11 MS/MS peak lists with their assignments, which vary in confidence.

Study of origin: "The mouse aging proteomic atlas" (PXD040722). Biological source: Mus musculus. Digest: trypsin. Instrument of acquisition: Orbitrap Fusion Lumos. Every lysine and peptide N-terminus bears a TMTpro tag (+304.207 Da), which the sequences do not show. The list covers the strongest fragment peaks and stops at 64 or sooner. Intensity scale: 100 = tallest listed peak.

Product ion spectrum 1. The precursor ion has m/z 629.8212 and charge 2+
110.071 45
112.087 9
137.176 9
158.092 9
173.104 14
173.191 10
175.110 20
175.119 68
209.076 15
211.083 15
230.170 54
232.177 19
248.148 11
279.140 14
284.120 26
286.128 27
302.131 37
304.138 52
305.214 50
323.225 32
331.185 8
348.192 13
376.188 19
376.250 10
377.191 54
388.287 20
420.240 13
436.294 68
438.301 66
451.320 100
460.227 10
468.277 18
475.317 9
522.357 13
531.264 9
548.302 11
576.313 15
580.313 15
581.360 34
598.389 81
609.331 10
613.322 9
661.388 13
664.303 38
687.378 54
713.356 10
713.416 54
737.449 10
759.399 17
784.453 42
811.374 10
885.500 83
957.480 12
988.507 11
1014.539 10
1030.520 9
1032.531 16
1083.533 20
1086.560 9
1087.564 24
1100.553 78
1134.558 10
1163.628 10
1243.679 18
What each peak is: nothing assigned
Peptide: no peptide assigned

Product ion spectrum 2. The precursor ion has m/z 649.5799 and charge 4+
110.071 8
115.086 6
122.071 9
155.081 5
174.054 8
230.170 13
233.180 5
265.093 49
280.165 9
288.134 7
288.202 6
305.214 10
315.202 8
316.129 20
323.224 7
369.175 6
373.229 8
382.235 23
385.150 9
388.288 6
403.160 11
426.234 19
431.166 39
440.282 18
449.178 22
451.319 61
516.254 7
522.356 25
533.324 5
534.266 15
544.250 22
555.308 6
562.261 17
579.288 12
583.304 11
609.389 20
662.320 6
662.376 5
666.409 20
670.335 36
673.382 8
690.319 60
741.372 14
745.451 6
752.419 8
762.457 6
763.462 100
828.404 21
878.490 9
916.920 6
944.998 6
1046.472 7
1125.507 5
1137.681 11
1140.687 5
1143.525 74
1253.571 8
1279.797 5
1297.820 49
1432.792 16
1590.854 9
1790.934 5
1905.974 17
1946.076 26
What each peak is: nothing assigned
Peptide: unidentified

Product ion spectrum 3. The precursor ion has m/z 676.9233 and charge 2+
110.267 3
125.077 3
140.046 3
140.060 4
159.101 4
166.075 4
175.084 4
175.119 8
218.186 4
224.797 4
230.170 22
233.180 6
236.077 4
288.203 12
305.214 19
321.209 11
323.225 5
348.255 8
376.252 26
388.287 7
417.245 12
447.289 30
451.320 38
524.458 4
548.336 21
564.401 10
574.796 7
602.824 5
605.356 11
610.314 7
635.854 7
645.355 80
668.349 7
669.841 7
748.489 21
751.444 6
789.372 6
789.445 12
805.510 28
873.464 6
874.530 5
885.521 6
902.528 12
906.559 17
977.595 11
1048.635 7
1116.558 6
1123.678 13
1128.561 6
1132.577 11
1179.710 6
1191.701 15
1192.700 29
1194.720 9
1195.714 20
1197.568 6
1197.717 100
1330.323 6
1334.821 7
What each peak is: nothing assigned
Peptide: unknown

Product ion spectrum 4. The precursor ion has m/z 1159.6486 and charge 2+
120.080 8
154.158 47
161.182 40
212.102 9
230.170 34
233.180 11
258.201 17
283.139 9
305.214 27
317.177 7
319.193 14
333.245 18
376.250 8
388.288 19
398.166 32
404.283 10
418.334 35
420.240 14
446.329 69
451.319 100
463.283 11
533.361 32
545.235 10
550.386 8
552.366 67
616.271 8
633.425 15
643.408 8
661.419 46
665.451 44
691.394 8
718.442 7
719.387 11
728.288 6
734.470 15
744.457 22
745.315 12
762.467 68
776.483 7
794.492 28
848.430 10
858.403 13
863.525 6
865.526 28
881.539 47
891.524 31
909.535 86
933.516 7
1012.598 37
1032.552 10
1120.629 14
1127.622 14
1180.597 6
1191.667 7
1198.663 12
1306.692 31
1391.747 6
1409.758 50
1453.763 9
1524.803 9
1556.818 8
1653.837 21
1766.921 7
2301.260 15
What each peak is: nothing assigned
Peptide: no peptide assigned

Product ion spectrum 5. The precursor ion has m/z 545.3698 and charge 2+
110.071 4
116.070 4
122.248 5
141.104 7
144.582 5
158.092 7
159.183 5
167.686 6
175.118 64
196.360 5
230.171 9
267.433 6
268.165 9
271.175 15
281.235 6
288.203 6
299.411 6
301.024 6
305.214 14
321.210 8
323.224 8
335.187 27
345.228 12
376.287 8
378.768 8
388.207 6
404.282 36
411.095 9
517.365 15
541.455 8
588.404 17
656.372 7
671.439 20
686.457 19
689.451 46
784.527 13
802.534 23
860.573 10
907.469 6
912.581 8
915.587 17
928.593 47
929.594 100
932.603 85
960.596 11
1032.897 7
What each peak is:
- y1 +R, 175.118
- y2 +L, 288.203
- y6, 686.457
- b1 +V, 404.282
- b2 +I, 517.365
- b3 +A, 588.404
- b4 +T, 689.451
- b5 +L, 802.534
- y1-17, 158.092
- y2-17, 271.175
- b4-18, 671.439
- b5-18, 784.527
- a1, 376.287
- whole tag, 305.214
Peptide: VIATLLR
Estimated confidence: 0.75
Other contenders: VLATLLR [0.10]
I/L variants: identical fragment masses.

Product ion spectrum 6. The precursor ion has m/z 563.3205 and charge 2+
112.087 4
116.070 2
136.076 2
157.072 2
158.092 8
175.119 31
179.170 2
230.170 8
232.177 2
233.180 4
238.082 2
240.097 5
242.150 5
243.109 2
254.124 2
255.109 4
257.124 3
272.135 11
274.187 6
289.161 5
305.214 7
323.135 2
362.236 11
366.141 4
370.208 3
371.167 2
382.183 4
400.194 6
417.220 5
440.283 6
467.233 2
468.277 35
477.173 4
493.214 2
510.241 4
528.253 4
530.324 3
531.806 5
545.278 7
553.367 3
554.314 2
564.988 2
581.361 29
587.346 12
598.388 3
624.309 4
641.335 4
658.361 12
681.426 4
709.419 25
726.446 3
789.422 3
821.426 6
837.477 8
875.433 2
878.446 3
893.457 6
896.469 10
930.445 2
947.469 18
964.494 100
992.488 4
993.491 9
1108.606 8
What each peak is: nothing assigned
Peptide: not identified

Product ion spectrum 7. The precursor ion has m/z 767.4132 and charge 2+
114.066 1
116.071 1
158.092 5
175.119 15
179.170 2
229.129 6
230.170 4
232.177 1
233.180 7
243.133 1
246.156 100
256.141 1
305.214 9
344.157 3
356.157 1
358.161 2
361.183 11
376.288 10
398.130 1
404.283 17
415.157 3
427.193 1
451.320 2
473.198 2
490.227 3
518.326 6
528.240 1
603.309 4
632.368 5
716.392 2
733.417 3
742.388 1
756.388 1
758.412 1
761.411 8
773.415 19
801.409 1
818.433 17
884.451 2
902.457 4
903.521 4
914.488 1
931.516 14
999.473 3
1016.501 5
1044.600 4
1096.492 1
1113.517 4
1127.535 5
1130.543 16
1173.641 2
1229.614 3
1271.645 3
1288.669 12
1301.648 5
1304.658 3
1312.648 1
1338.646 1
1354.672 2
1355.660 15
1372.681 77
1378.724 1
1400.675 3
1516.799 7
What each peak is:
- y1 +R, 175.119
- y2 +A, 246.156
- y3 +D, 361.183
- y4 +E, 490.227
- y5 +L, 603.309
- y6 +L, 716.392
- b5, 818.433
- b6 +L, 931.516
- b7 +L, 1044.600
- b8 +E, 1173.641
- b9 +D, 1288.669
- y1-17, 158.092
- y2-17, 229.129
- y3-17, 344.157
- y4-17, 473.198
- y8-17, 884.451
- b5-17, 801.409
- b6-17, 914.488
- b9-17, 1271.645
- a6, 903.521
- p-18(2+), 758.412
- internal LE, 243.133
- internal LED, 358.161
- whole tag, 305.214
Peptide: DNVNALLEDAR
Estimated confidence: 0.70

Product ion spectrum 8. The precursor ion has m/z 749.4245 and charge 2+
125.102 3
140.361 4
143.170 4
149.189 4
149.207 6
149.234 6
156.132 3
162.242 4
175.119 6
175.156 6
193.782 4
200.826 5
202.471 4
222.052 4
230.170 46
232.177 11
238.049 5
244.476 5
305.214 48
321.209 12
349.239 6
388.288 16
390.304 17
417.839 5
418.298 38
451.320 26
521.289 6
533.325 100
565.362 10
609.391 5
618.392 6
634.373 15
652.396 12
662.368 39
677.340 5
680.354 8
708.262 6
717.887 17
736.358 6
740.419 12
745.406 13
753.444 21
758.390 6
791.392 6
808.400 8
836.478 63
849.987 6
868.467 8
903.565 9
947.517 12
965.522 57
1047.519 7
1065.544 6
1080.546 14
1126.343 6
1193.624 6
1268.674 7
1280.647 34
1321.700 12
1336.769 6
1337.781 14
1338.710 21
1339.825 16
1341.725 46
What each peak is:
- y1 +K, 451.320
- y3 +GT, 609.391
- y5 +SG, 753.444
- y6 +D, 868.467
- y7 +P, 965.522
- y8 +D, 1080.546
- b1 +I, 418.298
- b2 +D, 533.325
- b4 +PD, 745.406
- b8, 1047.519
- y7-18, 947.517
- a1, 390.304
- p-18(2+), 740.419
- whole tag, 305.214
Peptide: IDPDSGGTK
Estimated confidence: 0.90
Modifications: only the fixed ones
Backbone bonds with an ion: 6 of 8
Stretches of unproven order: S5-G6, G7-T8

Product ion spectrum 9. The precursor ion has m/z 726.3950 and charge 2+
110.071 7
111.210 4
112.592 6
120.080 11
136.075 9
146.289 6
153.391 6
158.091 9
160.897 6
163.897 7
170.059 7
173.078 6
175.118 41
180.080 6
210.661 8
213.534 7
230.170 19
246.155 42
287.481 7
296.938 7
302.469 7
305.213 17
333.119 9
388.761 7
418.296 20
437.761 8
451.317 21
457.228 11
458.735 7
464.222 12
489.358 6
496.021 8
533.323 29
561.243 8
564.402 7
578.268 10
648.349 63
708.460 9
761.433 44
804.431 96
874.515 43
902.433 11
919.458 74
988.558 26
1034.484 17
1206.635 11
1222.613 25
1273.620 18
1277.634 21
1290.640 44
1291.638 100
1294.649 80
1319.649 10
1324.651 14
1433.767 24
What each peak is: nothing assigned
Peptide: no confident match

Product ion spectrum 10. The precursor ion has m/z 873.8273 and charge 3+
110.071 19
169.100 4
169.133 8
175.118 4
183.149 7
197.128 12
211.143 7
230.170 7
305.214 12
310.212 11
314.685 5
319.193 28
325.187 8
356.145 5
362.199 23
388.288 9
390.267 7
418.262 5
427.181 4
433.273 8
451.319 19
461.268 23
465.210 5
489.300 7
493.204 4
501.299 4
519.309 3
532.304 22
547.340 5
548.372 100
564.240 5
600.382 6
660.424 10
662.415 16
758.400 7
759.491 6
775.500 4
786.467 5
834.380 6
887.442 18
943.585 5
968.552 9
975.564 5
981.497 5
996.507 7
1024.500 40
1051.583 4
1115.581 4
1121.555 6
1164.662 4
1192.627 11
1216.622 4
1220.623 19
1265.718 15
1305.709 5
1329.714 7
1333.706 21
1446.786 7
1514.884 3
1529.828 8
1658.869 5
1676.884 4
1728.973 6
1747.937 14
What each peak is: nothing assigned
Peptide: unknown

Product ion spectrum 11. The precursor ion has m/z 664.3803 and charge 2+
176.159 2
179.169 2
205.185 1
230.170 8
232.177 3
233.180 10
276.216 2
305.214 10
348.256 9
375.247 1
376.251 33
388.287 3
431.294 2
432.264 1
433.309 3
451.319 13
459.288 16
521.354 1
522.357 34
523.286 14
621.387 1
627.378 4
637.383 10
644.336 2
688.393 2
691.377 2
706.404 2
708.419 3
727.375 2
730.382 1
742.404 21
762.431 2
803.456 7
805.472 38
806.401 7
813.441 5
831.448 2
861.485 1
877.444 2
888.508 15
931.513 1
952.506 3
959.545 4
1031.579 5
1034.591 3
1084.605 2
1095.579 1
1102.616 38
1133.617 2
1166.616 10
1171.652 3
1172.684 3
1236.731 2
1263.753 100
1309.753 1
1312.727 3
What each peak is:
- y1 +K, 451.319
- y2 +A, 522.357
- y5 +GPE, 805.472
- y6 +M(ox), 952.506
- b1 +A, 376.251
- b2 +M(ox), 523.286
- b5 +GPE, 806.401
- b6 +A, 877.444
- y1-18, 433.309
- y6-64, 888.508
- b2-64, 459.288
- b5-64, 742.404
- b6-64, 813.441
- a1, 348.256
- whole tag, 305.214
Peptide: AM(ox)GPEAK
Estimated confidence: 0.25